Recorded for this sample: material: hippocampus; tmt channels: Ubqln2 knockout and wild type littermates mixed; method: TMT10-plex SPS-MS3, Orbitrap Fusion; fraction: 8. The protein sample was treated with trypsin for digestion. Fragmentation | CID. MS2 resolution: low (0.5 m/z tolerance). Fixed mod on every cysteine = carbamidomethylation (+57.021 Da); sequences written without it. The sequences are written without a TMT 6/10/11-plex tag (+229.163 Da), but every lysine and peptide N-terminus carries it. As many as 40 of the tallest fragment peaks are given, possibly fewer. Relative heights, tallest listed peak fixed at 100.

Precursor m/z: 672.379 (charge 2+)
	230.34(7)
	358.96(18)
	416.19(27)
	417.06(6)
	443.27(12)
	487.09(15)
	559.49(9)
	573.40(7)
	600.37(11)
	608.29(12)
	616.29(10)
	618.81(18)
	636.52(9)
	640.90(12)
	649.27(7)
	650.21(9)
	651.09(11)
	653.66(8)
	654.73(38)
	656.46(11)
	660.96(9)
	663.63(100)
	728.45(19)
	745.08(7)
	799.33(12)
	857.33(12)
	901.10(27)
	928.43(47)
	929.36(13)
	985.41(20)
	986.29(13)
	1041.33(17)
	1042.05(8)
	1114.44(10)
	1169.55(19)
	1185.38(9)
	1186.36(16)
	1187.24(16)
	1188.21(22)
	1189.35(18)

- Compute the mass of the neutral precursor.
  1342.743 Da. Working: subtract the proton mass 1.00728 from the m/z, then multiply by 2.

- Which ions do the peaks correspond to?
  y3 +IQR at 416.19; y5 +AE at 616.29; y7 +LQ at 857.33; y8 +Q at 985.41; b1 +E at 358.96; b2 +Q at 487.09; b3 +L at 600.37; b4 +Q at 728.45; b5 +A at 799.33; b6 +E at 928.43; b7 +I at 1041.33; b8 +Q at 1169.55; prec-18(2+) at 663.63; y3+i at 417.06; b6+i at 929.36; y8+i at 986.29

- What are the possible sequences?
  EQLQAEIQR
Confidence: secure, 99%

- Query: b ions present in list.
  b1, b2, b3, b4, b5, b6, b7 and b8.

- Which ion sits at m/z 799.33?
  m/z 799.33 represents b5, namely the first 5 residues (EQLQA), charge 1+.

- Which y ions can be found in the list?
  y3, y5, y7 and y8.

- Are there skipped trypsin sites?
  It has none.